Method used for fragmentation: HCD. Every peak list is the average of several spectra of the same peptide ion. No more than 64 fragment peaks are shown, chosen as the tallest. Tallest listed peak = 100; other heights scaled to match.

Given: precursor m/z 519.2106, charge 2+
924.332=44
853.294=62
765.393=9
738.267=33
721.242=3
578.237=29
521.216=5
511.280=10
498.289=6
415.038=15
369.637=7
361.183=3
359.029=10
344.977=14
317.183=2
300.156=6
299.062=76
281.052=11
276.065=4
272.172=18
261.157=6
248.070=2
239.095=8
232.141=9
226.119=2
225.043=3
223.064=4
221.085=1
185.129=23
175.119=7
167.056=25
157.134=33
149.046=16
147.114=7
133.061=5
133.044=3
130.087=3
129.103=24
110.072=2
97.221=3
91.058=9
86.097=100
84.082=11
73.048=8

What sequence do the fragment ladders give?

For the precursor at m/z 519.2106 in charge state 2+, the neutral mass is 1036.407 Da.

For the y series, read from the C-terminus and start from water plus a proton (19.018):
y1 175.119: +156.101 = R
y2 232.141: +57.022 = G
y3 361.183: +129.042 = E
y? 521.216: +160.033 = perhaps C + G (order unknown)
y? 578.237: +57.021 = G
y? 738.267: +160.030 = perhaps C + G (order unknown)
y? 853.294: +115.027 = D
y? 924.332: +71.038 = A
The last y ion falls 113.08 short of MH+, which corresponds to L/I

b-ion ladder, read starting at the N-terminus, from a single proton (1.007):
b2 185.129: +184.122 = perhaps A + L/I (order unknown)
b3 300.156: +115.027 = D

From these steps alone: LAD[160.030 Da]G[160.033 Da]EGR. L stands for leucine or isoleucine, which have the same mass.

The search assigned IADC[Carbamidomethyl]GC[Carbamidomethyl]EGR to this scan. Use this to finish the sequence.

160.030 = C[Carbamidomethyl] (calculated 160.031)
160.033 = C[Carbamidomethyl] (calculated 160.031)
Peptide mass: 1036.407 Da (calculated).

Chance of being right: 0.99
Fragment annotation: Imm-L/I (86.097), Imm-C(cam) (133.044), a2 (157.134), y1 (175.119), b2 (185.129), y2 (232.141), internal DC[Carbamidomethyl]-CO (248.070), internal DC[Carbamidomethyl] (276.065), b3 (300.156), y3 (361.183), y6²⁺ (369.637), y4 (521.216), y5 (578.237), y6-NH3 (721.242), y6 (738.267), y7 (853.294), y8 (924.332)